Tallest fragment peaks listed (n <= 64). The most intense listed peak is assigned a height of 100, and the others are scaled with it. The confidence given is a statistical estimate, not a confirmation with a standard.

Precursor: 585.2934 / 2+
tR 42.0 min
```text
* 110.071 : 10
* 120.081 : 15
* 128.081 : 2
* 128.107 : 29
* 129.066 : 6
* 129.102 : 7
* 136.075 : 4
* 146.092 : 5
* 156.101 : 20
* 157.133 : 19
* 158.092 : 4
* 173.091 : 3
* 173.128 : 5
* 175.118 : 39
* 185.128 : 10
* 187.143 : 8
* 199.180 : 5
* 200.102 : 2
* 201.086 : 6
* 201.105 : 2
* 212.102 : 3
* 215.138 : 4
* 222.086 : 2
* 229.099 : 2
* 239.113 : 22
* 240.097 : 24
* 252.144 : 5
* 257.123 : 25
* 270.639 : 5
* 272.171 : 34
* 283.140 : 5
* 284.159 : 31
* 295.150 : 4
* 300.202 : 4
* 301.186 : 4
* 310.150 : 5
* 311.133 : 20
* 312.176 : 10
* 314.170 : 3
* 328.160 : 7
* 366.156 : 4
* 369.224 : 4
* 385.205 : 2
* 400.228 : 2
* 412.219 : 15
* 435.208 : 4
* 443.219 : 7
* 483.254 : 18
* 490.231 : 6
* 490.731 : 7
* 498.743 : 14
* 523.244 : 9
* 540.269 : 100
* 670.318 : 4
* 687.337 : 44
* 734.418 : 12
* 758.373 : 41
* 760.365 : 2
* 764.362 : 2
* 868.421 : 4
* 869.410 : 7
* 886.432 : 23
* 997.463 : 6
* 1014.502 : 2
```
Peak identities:
m/z 175.118: y1 +R
m/z 312.176: y2 +H
m/z 443.219: y3 +M
m/z 540.269: y4 +P
m/z 270.639: y4++
m/z 687.337: y5 +F
m/z 758.373: y6 +A
m/z 886.432: y7 +Q
m/z 156.101: b1 +(+42.01)-I
m/z 284.159: b2 +Q
m/z 412.219: b3 +Q
m/z 483.254: b4 +A
m/z 158.092: y1-NH3
m/z 295.150: y2-NH3
m/z 523.244: y4-NH3
m/z 869.410: y7-NH3
m/z 435.208: y7-NH3++
m/z 997.463: y8-NH3
m/z 128.107: a1
m/z 200.102: int. QA
m/z 201.105: int. PM-CO
m/z 229.099: int. PM
m/z 257.123: int. QQ
m/z 328.160: int. QQA
m/z 366.156: int. PMH
m/z 110.071: Imm-H
m/z 120.081: Imm-F
Top candidate: (+42.01)-IQQAFPMHR
Confidence: high
Mods: acetylation on the N-terminus
Molecular formula: C52H80N16O13S
Precursor mass error: -7.6 ppm
Backbone bonds with an ion: 8 of 8
Protein match: tRNA (adenine(37)-N6)-methyltransferase (TRMO, Q9BU70)
Species: Homo sapiens
Measured neutral mass: 1168.572 Da
Residues whose order the peaks leave open: none

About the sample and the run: Derived from Homo sapiens. Digested with trypsin. The experiment used HCD for fragmentation.